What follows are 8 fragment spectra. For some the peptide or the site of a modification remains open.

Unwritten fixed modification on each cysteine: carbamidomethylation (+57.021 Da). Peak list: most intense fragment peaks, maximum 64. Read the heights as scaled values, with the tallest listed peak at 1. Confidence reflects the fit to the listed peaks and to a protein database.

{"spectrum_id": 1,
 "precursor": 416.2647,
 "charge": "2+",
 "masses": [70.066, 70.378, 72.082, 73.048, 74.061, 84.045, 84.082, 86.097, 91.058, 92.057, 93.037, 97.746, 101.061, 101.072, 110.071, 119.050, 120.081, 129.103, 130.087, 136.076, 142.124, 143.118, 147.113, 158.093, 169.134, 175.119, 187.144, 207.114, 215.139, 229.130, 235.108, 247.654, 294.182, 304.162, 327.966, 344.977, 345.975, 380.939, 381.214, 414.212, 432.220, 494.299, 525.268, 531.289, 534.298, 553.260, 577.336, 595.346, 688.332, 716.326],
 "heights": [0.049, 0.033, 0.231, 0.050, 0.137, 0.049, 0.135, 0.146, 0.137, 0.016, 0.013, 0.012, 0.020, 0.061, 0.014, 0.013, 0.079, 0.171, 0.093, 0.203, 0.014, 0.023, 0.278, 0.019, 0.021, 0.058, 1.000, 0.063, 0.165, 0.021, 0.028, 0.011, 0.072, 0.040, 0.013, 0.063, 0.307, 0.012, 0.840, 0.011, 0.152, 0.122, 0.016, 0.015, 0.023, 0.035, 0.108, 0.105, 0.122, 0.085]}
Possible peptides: no peptide assigned

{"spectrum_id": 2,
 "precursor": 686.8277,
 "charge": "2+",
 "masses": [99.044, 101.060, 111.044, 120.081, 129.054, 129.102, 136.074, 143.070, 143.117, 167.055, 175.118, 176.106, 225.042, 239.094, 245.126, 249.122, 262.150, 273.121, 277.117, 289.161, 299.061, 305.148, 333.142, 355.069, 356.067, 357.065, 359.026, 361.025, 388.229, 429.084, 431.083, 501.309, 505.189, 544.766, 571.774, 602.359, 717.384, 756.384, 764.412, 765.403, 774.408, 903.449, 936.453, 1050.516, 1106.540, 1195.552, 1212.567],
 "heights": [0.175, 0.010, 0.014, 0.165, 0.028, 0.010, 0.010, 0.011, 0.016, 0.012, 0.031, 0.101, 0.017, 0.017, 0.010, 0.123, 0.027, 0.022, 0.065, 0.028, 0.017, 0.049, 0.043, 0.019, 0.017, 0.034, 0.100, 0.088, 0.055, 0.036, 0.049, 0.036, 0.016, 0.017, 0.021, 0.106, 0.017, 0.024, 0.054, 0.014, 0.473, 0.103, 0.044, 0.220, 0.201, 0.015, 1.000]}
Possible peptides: unassigned

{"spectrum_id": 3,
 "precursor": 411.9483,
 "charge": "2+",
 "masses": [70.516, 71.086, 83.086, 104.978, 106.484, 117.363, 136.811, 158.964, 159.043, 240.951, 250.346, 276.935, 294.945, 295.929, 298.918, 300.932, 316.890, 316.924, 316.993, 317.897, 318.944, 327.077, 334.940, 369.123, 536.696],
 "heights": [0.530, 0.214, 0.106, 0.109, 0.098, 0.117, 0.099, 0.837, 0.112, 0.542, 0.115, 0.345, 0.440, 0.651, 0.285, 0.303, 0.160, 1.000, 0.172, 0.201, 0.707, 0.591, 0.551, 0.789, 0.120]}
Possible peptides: none found

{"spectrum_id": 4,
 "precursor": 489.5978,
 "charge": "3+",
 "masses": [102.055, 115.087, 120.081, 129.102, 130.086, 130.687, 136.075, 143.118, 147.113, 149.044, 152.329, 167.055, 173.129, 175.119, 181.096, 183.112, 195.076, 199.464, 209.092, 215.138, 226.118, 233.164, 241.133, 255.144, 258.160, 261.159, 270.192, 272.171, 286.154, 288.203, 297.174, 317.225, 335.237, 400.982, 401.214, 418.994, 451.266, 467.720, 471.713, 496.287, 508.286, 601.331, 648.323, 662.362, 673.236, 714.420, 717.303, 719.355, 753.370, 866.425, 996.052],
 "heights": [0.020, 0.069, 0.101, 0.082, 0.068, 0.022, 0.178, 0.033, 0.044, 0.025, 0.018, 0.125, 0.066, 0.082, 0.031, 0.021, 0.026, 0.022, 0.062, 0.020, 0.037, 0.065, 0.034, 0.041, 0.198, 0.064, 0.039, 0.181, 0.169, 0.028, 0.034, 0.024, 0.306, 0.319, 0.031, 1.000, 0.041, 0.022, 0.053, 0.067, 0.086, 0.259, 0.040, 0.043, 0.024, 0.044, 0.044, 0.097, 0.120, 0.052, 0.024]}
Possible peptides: unidentified

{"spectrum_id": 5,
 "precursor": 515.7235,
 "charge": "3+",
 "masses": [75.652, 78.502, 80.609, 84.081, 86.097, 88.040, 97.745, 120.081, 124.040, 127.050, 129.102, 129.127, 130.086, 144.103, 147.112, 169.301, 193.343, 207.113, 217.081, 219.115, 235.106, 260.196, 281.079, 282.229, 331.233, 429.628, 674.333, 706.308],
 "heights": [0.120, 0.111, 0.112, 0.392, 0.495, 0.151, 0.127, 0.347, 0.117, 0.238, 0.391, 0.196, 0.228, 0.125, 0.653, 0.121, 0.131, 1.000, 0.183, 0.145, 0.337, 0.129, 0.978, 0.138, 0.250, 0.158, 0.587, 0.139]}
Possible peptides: unidentified

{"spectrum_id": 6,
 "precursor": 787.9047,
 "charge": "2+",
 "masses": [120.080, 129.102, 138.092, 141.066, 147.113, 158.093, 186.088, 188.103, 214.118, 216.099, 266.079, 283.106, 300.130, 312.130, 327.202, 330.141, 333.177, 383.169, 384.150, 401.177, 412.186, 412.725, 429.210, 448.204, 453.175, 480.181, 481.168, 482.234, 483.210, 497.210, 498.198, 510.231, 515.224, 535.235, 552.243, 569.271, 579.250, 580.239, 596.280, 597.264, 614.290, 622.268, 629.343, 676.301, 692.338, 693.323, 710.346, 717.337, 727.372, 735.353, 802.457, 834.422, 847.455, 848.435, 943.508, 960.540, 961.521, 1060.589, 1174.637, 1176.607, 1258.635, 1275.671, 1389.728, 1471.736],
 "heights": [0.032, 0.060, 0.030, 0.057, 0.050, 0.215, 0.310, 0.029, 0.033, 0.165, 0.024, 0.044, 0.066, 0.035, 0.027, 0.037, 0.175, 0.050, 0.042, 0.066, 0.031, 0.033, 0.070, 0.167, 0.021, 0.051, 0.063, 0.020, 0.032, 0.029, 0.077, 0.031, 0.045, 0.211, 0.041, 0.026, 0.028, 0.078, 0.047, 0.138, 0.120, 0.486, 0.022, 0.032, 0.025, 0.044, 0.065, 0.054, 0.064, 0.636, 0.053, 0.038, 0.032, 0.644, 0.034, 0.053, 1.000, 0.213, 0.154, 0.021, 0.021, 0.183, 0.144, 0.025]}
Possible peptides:
1. KGNENAVTEVGTLDK: weak
Fragment annotation: 147.113 (y1), 961.521 (y9), 429.210 (b4), 614.290 (b6), 129.102 (y1-18), 943.508 (y9-18), 1258.635 (y12-17), 412.186 (b4-17), 596.280 (b6-18), 597.264 (b6-17)

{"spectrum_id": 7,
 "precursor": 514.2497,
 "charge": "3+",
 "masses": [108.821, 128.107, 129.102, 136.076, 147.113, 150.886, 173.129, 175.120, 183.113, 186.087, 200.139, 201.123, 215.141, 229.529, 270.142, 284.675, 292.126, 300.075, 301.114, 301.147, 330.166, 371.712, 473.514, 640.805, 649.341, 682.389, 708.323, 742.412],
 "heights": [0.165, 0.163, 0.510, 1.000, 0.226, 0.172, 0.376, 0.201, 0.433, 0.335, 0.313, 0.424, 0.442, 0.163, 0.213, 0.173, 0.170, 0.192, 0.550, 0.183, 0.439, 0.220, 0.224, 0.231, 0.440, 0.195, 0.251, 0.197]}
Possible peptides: unidentified

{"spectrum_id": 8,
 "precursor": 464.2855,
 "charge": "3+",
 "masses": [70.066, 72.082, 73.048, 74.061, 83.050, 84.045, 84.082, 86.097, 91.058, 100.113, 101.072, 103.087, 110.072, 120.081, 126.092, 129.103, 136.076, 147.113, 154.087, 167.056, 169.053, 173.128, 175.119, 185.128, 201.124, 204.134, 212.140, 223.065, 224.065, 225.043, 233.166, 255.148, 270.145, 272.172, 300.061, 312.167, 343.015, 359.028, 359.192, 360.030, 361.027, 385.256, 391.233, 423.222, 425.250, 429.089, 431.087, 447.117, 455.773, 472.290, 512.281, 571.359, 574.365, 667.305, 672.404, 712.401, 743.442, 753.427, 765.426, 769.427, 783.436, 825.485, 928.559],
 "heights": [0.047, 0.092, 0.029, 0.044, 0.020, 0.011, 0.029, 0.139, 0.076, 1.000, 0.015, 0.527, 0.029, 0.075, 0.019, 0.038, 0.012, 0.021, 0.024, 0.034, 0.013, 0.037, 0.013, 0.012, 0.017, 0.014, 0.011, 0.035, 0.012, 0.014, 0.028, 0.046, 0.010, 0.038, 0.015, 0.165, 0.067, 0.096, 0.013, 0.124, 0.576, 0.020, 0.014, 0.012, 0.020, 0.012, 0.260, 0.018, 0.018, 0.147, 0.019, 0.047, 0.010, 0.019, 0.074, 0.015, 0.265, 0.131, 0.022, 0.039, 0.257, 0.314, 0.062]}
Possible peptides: no peptide assigned

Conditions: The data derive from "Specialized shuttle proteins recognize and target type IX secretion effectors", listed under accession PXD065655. Sample source (organism): Flavobacterium johnsoniae. For digestion, trypsin was used. These spectra were measured on Q Exactive Plus. Where isotope peaks gave a fragment's charge, it was converted to its singly charged m/z.